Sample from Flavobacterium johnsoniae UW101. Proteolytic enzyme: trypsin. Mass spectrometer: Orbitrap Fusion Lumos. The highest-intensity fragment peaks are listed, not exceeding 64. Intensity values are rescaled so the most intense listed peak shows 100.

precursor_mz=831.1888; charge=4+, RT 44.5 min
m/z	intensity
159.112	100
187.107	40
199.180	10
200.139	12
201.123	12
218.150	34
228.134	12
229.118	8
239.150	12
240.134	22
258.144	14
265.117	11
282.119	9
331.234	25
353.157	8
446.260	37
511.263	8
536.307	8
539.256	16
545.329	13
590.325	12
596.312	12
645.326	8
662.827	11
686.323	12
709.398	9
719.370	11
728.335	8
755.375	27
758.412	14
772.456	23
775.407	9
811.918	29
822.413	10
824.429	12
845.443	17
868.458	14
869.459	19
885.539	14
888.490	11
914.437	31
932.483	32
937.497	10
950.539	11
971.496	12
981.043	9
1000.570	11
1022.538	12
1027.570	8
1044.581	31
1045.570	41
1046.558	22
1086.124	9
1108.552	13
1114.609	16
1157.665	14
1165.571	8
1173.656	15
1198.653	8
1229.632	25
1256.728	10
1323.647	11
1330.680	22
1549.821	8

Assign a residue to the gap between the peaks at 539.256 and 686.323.
The interval measures 147.067 and matches phenylalanine (F), residue mass 147.068.

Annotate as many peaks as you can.
218.150 [y2], 331.234 [y3], 446.260 [y4], 545.329 [y5], 772.456 [y7], 885.539 [y8], 1000.570 [y9], 1114.609 [y10], 1229.632 [y11], 1330.680 [y12], 187.107 [b2], 258.144 [b3], 539.256 [b6], 686.323 [b7], 914.437 [b9], 755.375 [b14++], 811.918 [b15++], 868.458 [b16++], 932.483 [b17++], 200.139 [y2-H2O], 201.123 [y2-NH3], 240.134 [b3-H2O], 159.112 [a2], 511.263 [a6], 228.134 [int. IN], 229.118 [int. ID], 282.119 [int. SGH], 353.157 [int. ASGH]

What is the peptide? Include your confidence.
SVASGHFIDNRPLDLIQKTDNDINLVDLAK
ID confidence: 99%
Next best: n/a

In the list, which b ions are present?
b2, b3, b6, b7, b9, b14, b15, b16 and b17.